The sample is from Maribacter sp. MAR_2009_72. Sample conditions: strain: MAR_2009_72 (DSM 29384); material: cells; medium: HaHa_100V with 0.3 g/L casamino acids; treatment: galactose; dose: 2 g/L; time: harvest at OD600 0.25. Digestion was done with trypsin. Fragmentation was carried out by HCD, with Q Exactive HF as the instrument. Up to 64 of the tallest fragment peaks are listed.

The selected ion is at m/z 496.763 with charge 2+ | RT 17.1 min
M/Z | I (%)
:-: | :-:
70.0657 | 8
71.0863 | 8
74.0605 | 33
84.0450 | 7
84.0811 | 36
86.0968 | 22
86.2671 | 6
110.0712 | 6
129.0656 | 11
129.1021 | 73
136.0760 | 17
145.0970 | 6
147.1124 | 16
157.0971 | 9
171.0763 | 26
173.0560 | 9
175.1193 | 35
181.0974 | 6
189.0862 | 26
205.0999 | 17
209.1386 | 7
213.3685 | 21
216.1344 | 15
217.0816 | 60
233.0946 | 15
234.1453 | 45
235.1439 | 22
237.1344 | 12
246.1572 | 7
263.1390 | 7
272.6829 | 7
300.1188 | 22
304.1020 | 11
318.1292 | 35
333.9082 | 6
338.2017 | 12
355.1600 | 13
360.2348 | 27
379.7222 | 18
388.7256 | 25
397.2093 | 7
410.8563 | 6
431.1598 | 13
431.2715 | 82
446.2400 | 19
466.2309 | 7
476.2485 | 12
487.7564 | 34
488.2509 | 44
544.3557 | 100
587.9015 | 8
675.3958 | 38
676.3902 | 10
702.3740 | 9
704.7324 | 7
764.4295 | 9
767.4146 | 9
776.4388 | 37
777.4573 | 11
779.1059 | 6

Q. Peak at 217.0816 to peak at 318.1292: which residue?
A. Delta = 101.0476; match: threonine (T) (residue mass 101.0477).

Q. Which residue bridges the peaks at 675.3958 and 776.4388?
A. gap=101.0430; residue=threonine (T); residue mass=101.0477

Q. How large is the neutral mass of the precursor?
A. Multiplying (m/z − 1.00728) by 2 gives a neutral mass of 991.511 Da.

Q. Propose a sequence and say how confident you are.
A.
- TDTMLAGKR: 99%

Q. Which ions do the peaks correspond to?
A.
- 544.3557: y5
- 431.2715: y4
- 217.0816: b2
- 488.2509: p-NH3++
- 675.3958: y6
- 776.4388: y7
- 84.0811: Imm-K-NH3
- 318.1292: b3
- 175.1193: y1
- 487.7564: p-H2O++
- 74.0605: a1
- 360.2348: y3
- 189.0862: a2
- 388.7256: y7++
- 300.1188: b3-H2O
- 86.0968: Imm-L/I
- 446.2400: y8++
- 379.7222: y7-H2O++
- 205.0999: internal-TM-CO
- 233.0946: internal-TM
- 431.1598: b4-H2O
- 338.2017: y6++
- 129.0656: internal-AG
- 272.6829: y5++

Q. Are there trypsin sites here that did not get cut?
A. 1 (after K8).

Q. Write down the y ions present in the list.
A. y1, y3, y4, y5, y6, y7 and y8.